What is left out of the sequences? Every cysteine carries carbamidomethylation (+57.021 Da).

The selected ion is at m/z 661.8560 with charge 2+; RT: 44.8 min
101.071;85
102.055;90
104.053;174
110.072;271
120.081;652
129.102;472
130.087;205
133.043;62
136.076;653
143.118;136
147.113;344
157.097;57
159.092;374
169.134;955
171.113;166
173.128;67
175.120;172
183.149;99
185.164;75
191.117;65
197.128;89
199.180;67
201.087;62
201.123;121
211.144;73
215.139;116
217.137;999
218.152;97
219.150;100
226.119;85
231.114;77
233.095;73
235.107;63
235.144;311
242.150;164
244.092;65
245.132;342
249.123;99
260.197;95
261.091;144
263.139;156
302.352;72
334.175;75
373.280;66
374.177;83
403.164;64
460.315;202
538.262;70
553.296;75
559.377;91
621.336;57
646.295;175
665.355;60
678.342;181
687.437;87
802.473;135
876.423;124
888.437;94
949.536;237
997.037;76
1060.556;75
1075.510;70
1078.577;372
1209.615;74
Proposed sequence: LMEFDQVSLIK
Probability correct: 95%
Modified residues: none
Monoisotopic mass: 1321.6952 Da
Precursor error: +1.7 ppm
Intensity explained: 44%
Observed mass: 1321.697 Da
Stretches of unproven order: none
Peaks accounted for:
ion	m/z
y1 +K	147.113
y2 +I	260.197
y3 +L	373.280
y4 +S	460.315
y5 +V	559.377
y6 +Q	687.437
y7 +D	802.473
y8 +F	949.536
y9 +E	1078.577
y10 +M	1209.615
b2 +LM	245.132
b3 +E	374.177
y1-H2O	129.102
y1-NH3	130.087
y9-H2O	1060.556
a2	217.137
imm Q	101.071
imm E	102.055
imm M	104.053
imm F	120.081

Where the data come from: Organism: Giardia duodenalis assemblage B. Sample details: strain: WBC6; material: trophozoites; genotype: wild type (untransfected); medium: modified TYI-S-33. Proteolytic enzyme: trypsin. MS2 spectra: HCD, acquired on Q Exactive HF.